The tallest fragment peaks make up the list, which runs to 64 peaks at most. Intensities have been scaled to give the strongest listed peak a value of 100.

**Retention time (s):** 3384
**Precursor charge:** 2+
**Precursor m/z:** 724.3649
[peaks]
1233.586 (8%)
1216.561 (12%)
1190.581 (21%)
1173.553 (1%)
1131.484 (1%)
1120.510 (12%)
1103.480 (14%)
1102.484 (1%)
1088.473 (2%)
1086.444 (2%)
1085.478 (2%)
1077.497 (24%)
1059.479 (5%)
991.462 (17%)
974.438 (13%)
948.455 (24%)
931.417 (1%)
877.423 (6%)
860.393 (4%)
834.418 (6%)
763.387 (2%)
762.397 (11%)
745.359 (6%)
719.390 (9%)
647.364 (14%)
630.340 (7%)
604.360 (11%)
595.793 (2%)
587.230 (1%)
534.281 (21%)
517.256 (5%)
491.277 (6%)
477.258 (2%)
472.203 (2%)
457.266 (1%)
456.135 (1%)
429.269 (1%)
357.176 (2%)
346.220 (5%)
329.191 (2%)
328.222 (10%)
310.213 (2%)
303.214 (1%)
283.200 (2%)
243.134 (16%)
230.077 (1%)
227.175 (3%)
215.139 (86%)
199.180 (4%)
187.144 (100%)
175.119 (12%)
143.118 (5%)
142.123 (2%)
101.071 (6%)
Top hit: TLLENDDLGMK[Carbamyl]R (confidence 90%)
Modified residues: carbamylation on K11; Precursor error: +1.1 ppm; Source protein: Vitellogenin domain-containing protein (DPMN_192633, A0A9D4BFA6); Protein positions: 640-651
Assigned peaks:
ion	m/z
y(1)	175.12
a(2)	187.14
int. LL-CO	199.18
b(2)	215.14
int. LL	227.18
int. ND	230.08
int. LE	243.13
b(3)-H2O	310.21
b(3)	328.22
y(2)-NH3	329.19
y(2)	346.22
int. LEN	357.18
a(4)	429.27
b(4)	457.27
int. LEND	472.20
y(3)	477.26
y(4)-NH3	517.26
y(4)	534.28
y(5)-NH3	630.34
y(5)	647.36
y(6)-NH3	745.36
y(6)	762.40
y(7)-NH3	860.39
y(7)	877.42
y(8)-NH3	974.44
y(8)	991.46
b(10)-NH3	1085.48
y(9)-H2O	1102.48
y(9)-NH3	1103.48
y(9)	1120.51
y(10)-NH3	1216.56
y(10)	1233.59

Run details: Species sampled: Dreissena polymorpha. Digested with trypsin. Note that the instrument was Q Exactive HF.